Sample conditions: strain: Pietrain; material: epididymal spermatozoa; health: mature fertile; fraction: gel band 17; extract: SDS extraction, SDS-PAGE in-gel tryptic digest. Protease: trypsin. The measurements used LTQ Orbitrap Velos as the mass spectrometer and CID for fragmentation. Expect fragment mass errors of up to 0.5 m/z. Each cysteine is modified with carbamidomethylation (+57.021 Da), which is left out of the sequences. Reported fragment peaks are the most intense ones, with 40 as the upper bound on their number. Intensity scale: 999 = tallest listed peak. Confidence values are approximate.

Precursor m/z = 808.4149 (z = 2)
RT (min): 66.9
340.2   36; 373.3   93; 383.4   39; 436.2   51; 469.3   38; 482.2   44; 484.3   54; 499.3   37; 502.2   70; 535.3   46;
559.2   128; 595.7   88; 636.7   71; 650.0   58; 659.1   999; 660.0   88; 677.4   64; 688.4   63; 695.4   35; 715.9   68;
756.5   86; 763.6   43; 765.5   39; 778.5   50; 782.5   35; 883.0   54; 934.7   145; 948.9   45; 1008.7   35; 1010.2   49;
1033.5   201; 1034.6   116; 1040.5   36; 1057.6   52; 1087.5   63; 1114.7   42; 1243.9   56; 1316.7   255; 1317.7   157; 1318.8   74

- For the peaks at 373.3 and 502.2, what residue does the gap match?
  Gap: 128.9 | Match: glutamate (E) | Residue mass: 129.0

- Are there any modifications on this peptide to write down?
  The answer is no.

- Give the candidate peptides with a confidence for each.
  DAIPSVVVFEGEPEK - 99%

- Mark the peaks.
  - 659.1: y12++
- 1316.7: y12
- 1033.5: y9
- 1317.7: y12 13C
- 934.7: y8
- 559.2: y5
- 1034.6: y9 13C
- 373.3: y3
- 502.2: y4
- 688.4: y6
- 1057.6: b10
- 763.6: b8-H2O